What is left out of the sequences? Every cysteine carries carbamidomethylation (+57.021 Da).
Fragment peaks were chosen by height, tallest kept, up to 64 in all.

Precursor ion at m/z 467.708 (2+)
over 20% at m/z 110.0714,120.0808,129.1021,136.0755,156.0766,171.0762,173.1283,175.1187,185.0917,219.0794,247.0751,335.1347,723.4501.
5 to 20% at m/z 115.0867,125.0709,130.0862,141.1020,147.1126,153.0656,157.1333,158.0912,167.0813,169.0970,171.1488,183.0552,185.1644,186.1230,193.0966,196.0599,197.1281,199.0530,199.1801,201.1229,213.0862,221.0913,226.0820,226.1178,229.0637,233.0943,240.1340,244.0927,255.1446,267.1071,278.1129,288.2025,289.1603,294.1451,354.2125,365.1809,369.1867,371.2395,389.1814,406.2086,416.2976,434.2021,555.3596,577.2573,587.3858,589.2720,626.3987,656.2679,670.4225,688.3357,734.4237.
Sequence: DMVGYNVH [0.95]
Elemental formula: C40H59N11O13S
Calculated mass: 933.4015 Da
Backbone bonds with an ion: 5 of 7
Precursor neutral mass: 933.401 Da
Termini: one end was not made by the enzyme
Residues whose order the peaks leave open: D1-M2, G4-Y5
Explained peaks:
y1 156.0766
y2 255.1446
y3 369.1867
y5 589.2720
y6 688.3357
b2 247.0751
b2-H2O 229.0637
a2 219.0794
internal-GYN 335.1347
internal-VGYN 434.2021
immonium H 110.0714
immonium Y 136.0755

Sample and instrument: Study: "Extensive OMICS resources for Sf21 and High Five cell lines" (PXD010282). Organisms in this study: Spodoptera frugiperda and Trichoplusia ni. Experimental condition: strain: Sf21; material: cells; extract: tryptic peptides, high pH reversed-phase prefractionated; method: MaxQuant Andromeda peak list, HCD FTMS. For digestion, trypsin was used. The peak lists were processed by MaxQuant, which moves fragments of known charge to their 1+ m/z.